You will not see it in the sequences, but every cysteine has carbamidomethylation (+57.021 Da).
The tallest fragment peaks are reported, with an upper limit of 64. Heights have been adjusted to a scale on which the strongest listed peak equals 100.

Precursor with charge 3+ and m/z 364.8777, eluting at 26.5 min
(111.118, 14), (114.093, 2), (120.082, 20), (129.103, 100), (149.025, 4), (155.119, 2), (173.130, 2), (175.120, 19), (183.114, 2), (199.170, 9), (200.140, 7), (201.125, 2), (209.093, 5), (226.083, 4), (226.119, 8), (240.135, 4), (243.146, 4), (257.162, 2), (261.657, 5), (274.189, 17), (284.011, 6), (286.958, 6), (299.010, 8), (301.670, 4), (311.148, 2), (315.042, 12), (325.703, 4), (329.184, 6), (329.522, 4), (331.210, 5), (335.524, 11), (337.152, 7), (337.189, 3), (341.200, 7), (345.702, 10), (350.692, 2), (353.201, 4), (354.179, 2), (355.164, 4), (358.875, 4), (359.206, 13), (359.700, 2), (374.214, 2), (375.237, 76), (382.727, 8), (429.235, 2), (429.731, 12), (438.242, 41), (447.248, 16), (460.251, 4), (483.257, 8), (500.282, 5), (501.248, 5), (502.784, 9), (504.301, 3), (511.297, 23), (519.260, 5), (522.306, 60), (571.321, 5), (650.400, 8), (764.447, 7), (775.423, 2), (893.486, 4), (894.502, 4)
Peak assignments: 375.237 [y3] | 522.306 [y4] | 438.242 [y7-18(2+)] | 511.297 [y8(2+)] | 120.082 [immonium F] | 175.120 [y1] | 274.189 [y2] | 447.248 [y7(2+)] | 359.206 [prec-17(3+)] | 502.784 [y8-17(2+)] | 650.400 [y5] | 382.727 [y6(2+)] | 200.140 [b2] | 341.200 [y8(3+)] | 764.447 [y6] | 329.184 [b3] | 500.282 [int. KENK] | 261.657 [y4(2+)] | 519.260 [int. ENKF] | 571.321 [b5] | 325.703 [y5(2+)] | 243.146 [int. NK] | 893.486 [y7] | 358.875 [prec-18(3+)] | 504.301 [y4-18] | 201.125 [int. TV] | 359.700 [b6(2+)] | 183.114 [b2-17] | 173.130 [int. TV-28] | 350.692 [b6-18(2+)] | 257.162 [y2-17] | 374.214 [y6-17(2+)]
Likeliest peptide: AKENKFTVR
Probability: 99%
Molecular formula: C48H81N15O14
Calculated monoisotopic mass: 1091.6087 Da
Mass error: +2.3 ppm
Protein: V-type proton ATPase subunit C 2 (ATP6V1C2, Q8NEY4)
Precursor neutral mass: 1091.611 Da

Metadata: The sample originates from Homo sapiens. Proteolytic enzyme: trypsin. The peptide ions were fragmented by HCD.